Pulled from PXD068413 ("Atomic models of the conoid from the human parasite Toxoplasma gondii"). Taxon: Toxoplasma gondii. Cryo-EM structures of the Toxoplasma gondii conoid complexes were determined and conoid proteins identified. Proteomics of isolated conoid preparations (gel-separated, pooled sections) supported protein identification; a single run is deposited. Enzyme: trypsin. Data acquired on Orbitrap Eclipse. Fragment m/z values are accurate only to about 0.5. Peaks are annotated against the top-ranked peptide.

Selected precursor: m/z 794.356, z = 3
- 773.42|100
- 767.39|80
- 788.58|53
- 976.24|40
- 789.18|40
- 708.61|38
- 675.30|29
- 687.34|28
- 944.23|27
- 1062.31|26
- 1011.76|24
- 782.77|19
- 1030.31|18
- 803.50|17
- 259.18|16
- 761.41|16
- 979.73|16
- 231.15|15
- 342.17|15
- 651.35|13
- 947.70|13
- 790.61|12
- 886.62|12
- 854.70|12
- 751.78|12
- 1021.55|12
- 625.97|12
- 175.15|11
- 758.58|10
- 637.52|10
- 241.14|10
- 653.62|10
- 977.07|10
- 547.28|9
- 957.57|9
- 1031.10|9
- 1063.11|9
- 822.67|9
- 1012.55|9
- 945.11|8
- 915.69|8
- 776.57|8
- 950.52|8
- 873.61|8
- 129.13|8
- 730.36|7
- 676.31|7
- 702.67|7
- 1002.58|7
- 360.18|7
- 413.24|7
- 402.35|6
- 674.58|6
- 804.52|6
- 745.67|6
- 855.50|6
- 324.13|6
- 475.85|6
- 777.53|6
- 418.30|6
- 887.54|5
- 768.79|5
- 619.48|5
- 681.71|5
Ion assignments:
| m/z | ion |
|---|---|
| 175.15 | y1 +R |
| 418.30 | y3 +NE |
| 547.28 | y4 +E |
| 675.30 | y5 +Q |
| 803.50 | y6 +K |
| 950.52 | y7 +M[+15.9949] |
| 475.85 | y7²⁺ |
| 1021.55 | y8 +A |
| 625.97 | y10²⁺ +TQ |
| 790.61 | y13²⁺ +AEE |
| 854.70 | y14²⁺ +K |
| 947.70 | y16²⁺ +GE |
| 976.24 | y17²⁺ +G |
| 651.35 | y17³⁺ |
| 1011.76 | y18²⁺ +A |
| 1062.31 | y19²⁺ +T |
| 708.61 | y19³⁺ |
| 751.78 | y20³⁺ +E |
| 259.18 | b2 +EE |
| 360.18 | b3 +T |
| 873.61 | b9 |
| 1002.58 | b10 +E |
| 241.14 | b2-H2O |
| 342.17 | b3-H2O |
| 413.24 | b4-H2O |
| 231.15 | a2 |
| 788.58 | precursor-H2O³⁺ |
| 676.31 | y5 13C |
| 804.52 | y6 13C |
Likeliest peptide: EETAGGEKAEETQAM[+15.9949]KQENER
Estimated probability: 0.99
Chemical formula: C93H153N29O42S | Calculated monoisotopic mass: 2380.0449 Da | Explained intensity: 45% | Cleavages seen: 17 of 20 | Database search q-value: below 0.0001 | Source protein: G protein gamma domain-containing protein (TGME49_252880, S8FDT0) | Species: Toxoplasma gondii | Precursor neutral mass: 2380.046 Da